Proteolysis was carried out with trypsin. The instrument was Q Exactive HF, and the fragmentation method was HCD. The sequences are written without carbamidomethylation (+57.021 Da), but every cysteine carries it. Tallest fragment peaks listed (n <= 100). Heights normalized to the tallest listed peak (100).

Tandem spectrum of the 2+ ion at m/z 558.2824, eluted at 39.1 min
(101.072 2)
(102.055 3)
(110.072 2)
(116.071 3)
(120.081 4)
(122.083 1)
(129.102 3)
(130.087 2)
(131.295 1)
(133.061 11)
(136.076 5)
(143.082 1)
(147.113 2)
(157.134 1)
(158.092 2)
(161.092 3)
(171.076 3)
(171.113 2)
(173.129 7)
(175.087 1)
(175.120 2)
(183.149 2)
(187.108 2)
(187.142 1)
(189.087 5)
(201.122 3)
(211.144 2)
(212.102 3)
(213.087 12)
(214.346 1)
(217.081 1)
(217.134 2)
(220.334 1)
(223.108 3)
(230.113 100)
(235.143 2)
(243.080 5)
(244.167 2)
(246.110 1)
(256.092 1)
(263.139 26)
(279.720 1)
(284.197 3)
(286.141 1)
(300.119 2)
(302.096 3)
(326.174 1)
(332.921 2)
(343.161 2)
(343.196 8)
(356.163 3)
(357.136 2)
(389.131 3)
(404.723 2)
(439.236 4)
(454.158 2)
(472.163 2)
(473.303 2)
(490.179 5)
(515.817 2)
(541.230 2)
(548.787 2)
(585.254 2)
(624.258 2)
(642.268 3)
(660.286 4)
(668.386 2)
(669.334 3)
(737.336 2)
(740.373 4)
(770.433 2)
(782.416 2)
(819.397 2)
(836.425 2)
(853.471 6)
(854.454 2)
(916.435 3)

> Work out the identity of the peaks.
y1 +N at 133.06, y2 +P at 230.11, y3 +L at 343.20, b2 +TS at 189.09, b5 +EGD at 490.18, b7 +IG at 660.29, y2-H2O at 212.10, y2-NH3 at 213.09, y3-NH3 at 326.17, b2-H2O at 171.08, b3-H2O at 300.12, b5-H2O at 472.16, b6-H2O at 585.25, b7-H2O at 642.27, a2 at 161.09, int IG at 171.11, int LP-CO at 183.15, int LP at 211.14, int SE at 217.08, int IGI at 284.20, int GDI at 286.14, int EGD at 302.10, int GDIG at 343.16, int SEGD at 389.13, imm E at 102.06

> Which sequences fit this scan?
{"TSEGDIGILPN": "very high, 99%"}

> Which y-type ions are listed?
y1, y2 and y3.

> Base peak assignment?
The signal at m/z 230.113 corresponds to y2, namely the last 2 residues (PN), charge 1+.

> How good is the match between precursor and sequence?
The m/z calculates to 558.2826, so the error is -0.3 ppm.